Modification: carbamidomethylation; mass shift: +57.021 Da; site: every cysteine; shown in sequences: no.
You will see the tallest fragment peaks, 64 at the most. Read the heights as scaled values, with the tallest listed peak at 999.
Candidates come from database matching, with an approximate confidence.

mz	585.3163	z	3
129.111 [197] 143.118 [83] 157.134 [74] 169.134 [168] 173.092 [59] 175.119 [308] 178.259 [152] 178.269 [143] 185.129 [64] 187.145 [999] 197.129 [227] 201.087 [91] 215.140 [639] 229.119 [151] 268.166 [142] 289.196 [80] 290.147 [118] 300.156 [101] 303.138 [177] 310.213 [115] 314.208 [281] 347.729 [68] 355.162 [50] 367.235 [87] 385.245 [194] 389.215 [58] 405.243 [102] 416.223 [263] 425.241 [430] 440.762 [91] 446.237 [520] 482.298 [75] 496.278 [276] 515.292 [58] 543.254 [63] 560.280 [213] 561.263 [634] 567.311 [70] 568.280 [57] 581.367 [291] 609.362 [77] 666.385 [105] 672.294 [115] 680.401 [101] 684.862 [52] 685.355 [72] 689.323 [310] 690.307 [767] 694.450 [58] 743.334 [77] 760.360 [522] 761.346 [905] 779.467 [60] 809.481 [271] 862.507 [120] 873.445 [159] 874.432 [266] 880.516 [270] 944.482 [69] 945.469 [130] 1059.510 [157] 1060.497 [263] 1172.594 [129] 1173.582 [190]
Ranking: {"TLVAPVIDALAEN[Deamidated]GVDR": "95%"}
Mods: deamidation on N13
Elemental formula: C76H128N20O27
Precursor error: +0.7 ppm
Intensity explained: 72%
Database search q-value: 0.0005
Protein's organism: Rhizobium etli
Neutral mass: 1752.927 Da
Residues the ladder does not order: T1-L2
Fragment assignments:
m/z 157.13: AL-CO internal
m/z 173.09: AE-CO internal
m/z 175.12: y1
m/z 185.13: AL internal
m/z 187.15: a2
m/z 197.13: b2-H2O
m/z 201.09: AE internal
m/z 215.14: b2
m/z 229.12: ID internal
m/z 268.17: VAP internal
m/z 290.15: y2
m/z 300.16: IDA internal
m/z 310.21: PVI internal
m/z 314.21: b3
m/z 367.24: b4-H2O
m/z 385.25: b4
m/z 389.22: y3
m/z 425.24: PVID internal
m/z 446.24: y4
m/z 482.30: b5
m/z 496.28: PVIDA internal
m/z 543.25: y5-H2O
m/z 561.26: y5
m/z 581.37: b6
m/z 609.36: PVIDAL internal
m/z 672.29: y6-H2O
m/z 685.36: y13++
m/z 690.31: y6
m/z 694.45: b7
m/z 743.33: y7-H2O
m/z 761.35: y7
m/z 809.48: b8
m/z 862.51: b9-H2O
m/z 874.43: y8
m/z 880.52: b9
m/z 945.47: y9
m/z 1060.50: y10
m/z 1173.58: y11

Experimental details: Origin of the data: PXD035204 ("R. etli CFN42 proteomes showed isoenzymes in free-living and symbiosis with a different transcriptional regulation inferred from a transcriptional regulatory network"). Organism of origin: Rhizobium etli CFN 42. Conditions of this sample: strain: CFN42; material: free-living cells; setting: free-living culture; time: 6 h growth; medium: minimal medium with ammonium chloride and succinate. Digest: trypsin. The mass spectrometer used was LTQ, with HCD as the fragmentation method.